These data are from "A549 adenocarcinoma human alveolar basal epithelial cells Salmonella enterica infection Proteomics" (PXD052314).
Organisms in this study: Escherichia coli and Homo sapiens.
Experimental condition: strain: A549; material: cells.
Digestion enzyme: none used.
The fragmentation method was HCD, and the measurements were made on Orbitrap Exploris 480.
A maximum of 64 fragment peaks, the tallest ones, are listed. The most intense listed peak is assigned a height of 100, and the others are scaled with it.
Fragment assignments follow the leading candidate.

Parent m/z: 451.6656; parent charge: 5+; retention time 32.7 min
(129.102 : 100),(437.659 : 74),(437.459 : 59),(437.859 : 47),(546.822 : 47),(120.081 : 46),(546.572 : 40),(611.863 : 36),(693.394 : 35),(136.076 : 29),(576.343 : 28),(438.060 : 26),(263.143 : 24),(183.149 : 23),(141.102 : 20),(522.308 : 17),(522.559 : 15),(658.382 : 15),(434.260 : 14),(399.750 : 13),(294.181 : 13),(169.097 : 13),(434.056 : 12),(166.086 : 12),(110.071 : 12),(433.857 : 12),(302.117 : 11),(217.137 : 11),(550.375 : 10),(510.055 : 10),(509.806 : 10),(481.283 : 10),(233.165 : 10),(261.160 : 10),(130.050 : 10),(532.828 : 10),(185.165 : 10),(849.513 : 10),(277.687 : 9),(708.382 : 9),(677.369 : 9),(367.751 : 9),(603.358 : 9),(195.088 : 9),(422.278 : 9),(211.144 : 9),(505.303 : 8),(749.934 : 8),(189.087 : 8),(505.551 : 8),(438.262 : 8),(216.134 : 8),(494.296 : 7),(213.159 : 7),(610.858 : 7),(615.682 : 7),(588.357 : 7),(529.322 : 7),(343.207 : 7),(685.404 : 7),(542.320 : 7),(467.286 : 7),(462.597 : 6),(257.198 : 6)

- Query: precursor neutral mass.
  2253.292 Da, calculated as (m/z − 1.00728) × 5.

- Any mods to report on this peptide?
  No, there is none to report.

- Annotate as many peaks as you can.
  - y_1, 166.09
- y_2, 294.18
- y_3, 422.28
- y_4, 550.38
- y_6++, 367.75
- y_7, 849.51
- y_9++, 532.83
- y_10++, 576.34
- y_11++, 611.86
- y_12++, 693.39
- y_12+++, 462.60
- y_13++, 749.93
- y_16+++, 615.68
- y_17+++, 658.38
- y_19^5, 437.46
- b_2, 169.10
- a_2, 141.10
- internal-PLKSKM, 685.40
- immonium F, 120.08
- immonium Y, 136.08
- y_19^5 M+1, 437.66
- y_19^5 M+2, 437.86
- y_19^5 M+3, 438.06

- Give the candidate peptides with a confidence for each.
  APLKSKMIYASSKDAIKKKF, 0.99